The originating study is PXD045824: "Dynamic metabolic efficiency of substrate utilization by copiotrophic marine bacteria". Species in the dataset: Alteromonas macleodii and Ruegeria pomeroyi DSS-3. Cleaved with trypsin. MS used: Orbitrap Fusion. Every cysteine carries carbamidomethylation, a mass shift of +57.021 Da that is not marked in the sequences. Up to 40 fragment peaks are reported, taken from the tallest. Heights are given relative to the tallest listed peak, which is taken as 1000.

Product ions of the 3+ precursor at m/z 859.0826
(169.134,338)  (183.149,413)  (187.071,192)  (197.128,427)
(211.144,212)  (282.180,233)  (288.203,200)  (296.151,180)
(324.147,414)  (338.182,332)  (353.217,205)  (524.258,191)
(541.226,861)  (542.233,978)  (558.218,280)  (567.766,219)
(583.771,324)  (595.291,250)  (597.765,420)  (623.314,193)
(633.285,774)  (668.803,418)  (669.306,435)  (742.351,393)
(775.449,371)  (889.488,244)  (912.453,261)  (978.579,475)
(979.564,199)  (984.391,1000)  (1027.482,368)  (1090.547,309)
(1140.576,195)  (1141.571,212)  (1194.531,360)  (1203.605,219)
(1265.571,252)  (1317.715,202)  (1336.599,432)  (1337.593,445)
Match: AMSMHPEEAPIAAVLDGITVHWAE, probability 90%
Monoisotopic mass: 2574.2247 Da
Precursor mass error: +0.5 ppm
Intensity explained: 71%
Bonds covered: 11 of 23
Protein's organism: Ruegeria pomeroyi
Observed mass: 2574.226 Da
Order not fixed by the main ion series: A1-H5, P6-A9, G17-I18, T19-V20, H21-E24
Fragment matches:
int. PI-CO	183.149
int. PI	211.144
int. API	282.180
int. HW-CO	296.151
int. HW	324.147
int. TVH	338.182
int. APIA	353.217
int. TVHW	524.258
b(10)²⁺	541.226
y(4)	542.233
b(5)	558.218
b(11)²⁺	597.765
b(12)²⁺	633.285
b(13)²⁺	668.803
b(13)²⁺+i	669.306
y(6)	742.351
y(8)	912.453
b(9)	984.391
y(9)	1027.482
y(10)	1140.576
y(10)+i	1141.571
b(11)	1194.531
b(12)	1265.571
b(13)	1336.599
b(13)+i	1337.593